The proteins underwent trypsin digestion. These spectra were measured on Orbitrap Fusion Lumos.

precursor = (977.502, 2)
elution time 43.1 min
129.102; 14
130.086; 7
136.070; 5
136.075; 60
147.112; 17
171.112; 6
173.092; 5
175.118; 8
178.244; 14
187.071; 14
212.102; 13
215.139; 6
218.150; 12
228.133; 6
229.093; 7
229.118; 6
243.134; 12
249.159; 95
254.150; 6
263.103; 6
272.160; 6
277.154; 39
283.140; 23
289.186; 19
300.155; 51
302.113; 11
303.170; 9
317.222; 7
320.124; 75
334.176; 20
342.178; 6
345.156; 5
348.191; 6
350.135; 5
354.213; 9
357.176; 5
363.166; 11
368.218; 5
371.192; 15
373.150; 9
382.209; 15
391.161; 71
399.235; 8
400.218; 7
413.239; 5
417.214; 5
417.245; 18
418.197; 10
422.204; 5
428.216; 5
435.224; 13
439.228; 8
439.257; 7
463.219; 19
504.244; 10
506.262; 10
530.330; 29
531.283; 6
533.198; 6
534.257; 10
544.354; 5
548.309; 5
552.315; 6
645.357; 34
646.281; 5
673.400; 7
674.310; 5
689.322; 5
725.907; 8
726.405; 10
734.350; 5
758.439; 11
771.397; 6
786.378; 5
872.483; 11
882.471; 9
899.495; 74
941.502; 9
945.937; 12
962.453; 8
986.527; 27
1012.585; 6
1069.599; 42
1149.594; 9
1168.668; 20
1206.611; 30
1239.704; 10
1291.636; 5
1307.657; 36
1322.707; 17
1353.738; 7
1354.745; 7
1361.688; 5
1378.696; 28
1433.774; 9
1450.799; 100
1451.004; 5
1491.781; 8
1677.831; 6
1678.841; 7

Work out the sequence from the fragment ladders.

The precursor appears at m/z 977.502 with charge 2+; its neutral mass is 1952.989 Da.

Reading from the C-terminal end, the y series starts at water plus a proton (19.018):
y1 147.112: +128.094 = K
y2 218.150: +71.038 = A
y3 289.186: +71.036 = A
y4 417.245: +128.059 = Q
y5 530.330: +113.085 = L/I
y6 645.357: +115.027 = D
y7 758.439: +113.082 = L/I
y8 872.483: +114.044 = N
y9 986.527: +114.044 = N
y10 1149.594: +163.067 = Y
y11 1206.611: +57.017 = G
y12 1307.657: +101.046 = T
y13 1378.696: +71.039 = A
y14 1491.781: +113.085 = L/I
y16 1677.831: +186.050 = possibly A + D, or E + G (order not shown)
Delta (MH+ - last y): 276.17 = possibly L/I + Y (order not shown)

b fragments, read from the N-terminus, starting with one proton (1.007):
b2 277.154: +276.147 = possibly L/I + Y (order not shown)
b3 334.176: +57.022 = G
b4 463.219: +129.043 = E

Partial sequence: [276.147 Da]GELATGYNNLDLQAAK. I and L are not distinguished.

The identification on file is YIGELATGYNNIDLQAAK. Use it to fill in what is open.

276.147 = YI (calculated 276.147)
Whole peptide: calculated 1952.984 Da, measured 1952.989.

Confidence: 99%
Interpreted peaks: 147.11 = y1, 218.15 = y2, 289.19 = y3, 417.25 = y4, 530.33 = y5, 645.36 = y6, 758.44 = y7, 872.48 = y8, 986.53 = y9, 1149.59 = y10, 1206.61 = y11, 1307.66 = y12, 1378.70 = y13, 1491.78 = y14, 1677.83 = y16, 277.15 = b2, 334.18 = b3, 463.22 = b4, 129.10 = y1-H2O, 130.09 = y1-NH3, 272.16 = y3-NH3, 399.24 = y4-H2O, 400.22 = y4-NH3, 1291.64 = b12-H2O, 249.16 = a2, 435.22 = a4, 300.16 = internal IGE, 342.18 = internal NNI, 357.18 = internal DLQ, 371.19 = internal GELA, 413.24 = internal IGEL, 428.22 = internal DLQA, 136.08 = imm Y, 1678.84 = y16 iso1